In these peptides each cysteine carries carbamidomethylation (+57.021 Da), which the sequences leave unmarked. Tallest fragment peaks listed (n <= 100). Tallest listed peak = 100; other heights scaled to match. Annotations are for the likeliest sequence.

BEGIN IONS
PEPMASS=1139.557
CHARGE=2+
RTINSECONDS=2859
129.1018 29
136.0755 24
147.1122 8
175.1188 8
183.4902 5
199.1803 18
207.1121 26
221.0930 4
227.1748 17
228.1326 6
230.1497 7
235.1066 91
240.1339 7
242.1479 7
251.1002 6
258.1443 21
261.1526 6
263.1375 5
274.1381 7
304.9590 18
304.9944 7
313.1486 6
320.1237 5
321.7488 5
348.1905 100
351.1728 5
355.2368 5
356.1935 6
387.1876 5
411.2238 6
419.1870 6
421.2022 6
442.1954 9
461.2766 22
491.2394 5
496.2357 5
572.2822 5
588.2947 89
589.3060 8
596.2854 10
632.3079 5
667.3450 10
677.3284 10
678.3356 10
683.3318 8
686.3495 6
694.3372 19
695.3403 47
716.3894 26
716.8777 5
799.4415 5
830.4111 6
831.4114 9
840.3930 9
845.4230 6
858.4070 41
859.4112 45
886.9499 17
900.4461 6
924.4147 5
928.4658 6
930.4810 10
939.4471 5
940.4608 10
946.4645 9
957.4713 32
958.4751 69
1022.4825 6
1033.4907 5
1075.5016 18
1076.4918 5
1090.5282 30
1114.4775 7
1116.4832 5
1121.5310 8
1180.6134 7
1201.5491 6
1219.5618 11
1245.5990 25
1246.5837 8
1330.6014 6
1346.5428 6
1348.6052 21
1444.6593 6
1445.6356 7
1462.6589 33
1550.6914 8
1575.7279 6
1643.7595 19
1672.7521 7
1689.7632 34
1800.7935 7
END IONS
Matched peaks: 129.10 [y1-H2O], 136.08 [imm Y], 147.11 [y1], 199.18 [int. LL-CO], 207.11 [a2], 227.17 [int. LL], 228.13 [int. NL], 235.11 [b2], 242.15 [int. LQ], 258.14 [y2-H2O], 313.15 [int. PSQ], 348.19 [b3], 387.19 [y3-NH3], 461.28 [b4], 491.24 [y4], 588.29 [y5], 686.35 [b6-NH3], 716.39 [y6], 799.44 [b7-NH3], 845.42 [y7], 928.47 [y8-H2O], 930.48 [b8], 946.46 [y8], 957.47 [y17-NH3²⁺], 1033.49 [y9], 1090.53 [y10], 1201.55 [y11-H2O], 1219.56 [y11], 1245.60 [b11], 1330.60 [y12-H2O], 1348.61 [y12], 1444.66 [y13-H2O], 1445.64 [y13-NH3], 1462.66 [y13], 1575.73 [y14], 1672.75 [y15-NH3], 1689.76 [y15], 1800.79 [y16-NH3]
Best match: AYLLQNLNEEGSTEKPSQEK
Estimated probability: 99%
Matched intensity: 57% | Backbone bonds with an ion: 16 of 19 | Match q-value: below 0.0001 | Protein: E3 ubiquitin-protein ligase UBR4 (Ubr4, A2AN08) | Organism: Mus musculus | Order not fixed by the main ion series: A1-Y2, S17-E19

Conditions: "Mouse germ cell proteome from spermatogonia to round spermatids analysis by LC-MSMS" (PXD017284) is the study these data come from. Sample source (organism): Mus musculus. Recorded for this sample: material: male germ cells; fraction: fraction 1. Proteins were subjected to digestion with trypsin. These are HCD spectra acquired on Q Exactive HF.